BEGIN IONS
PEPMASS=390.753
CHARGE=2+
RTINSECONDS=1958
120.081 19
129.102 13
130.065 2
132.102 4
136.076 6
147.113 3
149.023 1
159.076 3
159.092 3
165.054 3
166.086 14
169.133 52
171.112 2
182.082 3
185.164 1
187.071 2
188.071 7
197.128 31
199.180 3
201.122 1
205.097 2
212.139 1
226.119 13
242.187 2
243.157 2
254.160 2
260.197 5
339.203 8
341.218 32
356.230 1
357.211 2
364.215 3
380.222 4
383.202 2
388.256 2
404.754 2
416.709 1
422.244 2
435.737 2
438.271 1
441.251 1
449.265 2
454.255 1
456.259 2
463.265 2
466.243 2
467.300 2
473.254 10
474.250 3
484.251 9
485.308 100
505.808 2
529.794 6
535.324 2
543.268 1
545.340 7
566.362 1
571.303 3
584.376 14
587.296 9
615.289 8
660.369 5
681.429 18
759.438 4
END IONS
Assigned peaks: 147.11 -> y1, 260.20 -> y2, 388.26 -> y3, 485.31 -> y4, 243.16 -> y4 2+, 584.38 -> y5, 681.43 -> y6, 341.22 -> y6 2+, 197.13 -> b2, 129.10 -> y1-H2O, 242.19 -> y2-H2O, 467.30 -> y4-H2O, 169.13 -> a2, 226.12 -> internal PQ, 339.20 -> internal PQL, 438.27 -> internal VPQL, 535.32 -> internal PVPQL
First choice: VPVPQLK
Reliability: very strong, 99%
Elemental formula: C37H65N9O9 | Calculated mass: 779.4905 Da | Explained intensity: 63% | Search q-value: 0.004 | Protein match: Small ribosomal subunit protein eS7 (RPS7, P62081) | Protein's organism: Homo sapiens | Termini: one end was not made by the enzyme | Stretches of unproven order: none

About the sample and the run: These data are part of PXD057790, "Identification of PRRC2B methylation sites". This sample is of Homo sapiens origin. Sample conditions: strain: HEK 293T; extract: chymotrypsin digest. Cleavage enzyme: chymotrypsin. Instrument and fragmentation method: Q Exactive, HCD.